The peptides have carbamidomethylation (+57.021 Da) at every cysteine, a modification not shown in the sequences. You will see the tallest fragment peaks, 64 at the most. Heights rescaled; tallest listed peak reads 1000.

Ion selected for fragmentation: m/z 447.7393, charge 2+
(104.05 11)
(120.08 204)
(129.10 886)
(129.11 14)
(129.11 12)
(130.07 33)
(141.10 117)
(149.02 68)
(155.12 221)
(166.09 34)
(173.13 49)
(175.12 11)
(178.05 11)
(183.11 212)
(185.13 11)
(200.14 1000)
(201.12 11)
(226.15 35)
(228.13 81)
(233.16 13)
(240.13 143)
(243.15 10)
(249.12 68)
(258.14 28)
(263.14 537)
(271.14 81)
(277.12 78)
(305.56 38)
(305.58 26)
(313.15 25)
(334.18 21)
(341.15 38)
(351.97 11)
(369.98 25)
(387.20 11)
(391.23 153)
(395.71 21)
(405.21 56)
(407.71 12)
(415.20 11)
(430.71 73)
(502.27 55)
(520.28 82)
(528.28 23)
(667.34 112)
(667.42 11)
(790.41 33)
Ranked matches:
- NIFEKPF, probability 98%
Chemical formula: C44H63N9O11; Bonds covered: 5 of 6; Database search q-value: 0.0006; Source protein: Lactadherin (Mfge8, P21956); Species: Mus musculus; Precursor neutral mass: 893.464 Da; Specificity: one end was not made by the enzyme
Interpreted peaks:
mz,ion
166.09,y1
263.14,y2
391.23,y3
520.28,y4
667.34,y5
334.18,y5++
228.13,b2
502.27,y4-H2O
200.14,a2
226.15,int KP
240.13,int EK-H2O
249.12,int FE-CO
258.14,int EK
277.12,int FE
387.20,int FEK-H2O
405.21,int FEK
120.08,imm. F

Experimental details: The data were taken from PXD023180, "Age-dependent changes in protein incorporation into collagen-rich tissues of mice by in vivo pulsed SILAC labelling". The material is from Mus musculus. Sample details: treatment: pulsed SILAC heavy lysine diet. For digestion, trypsin was used. The spectra were recorded with HCD fragmentation.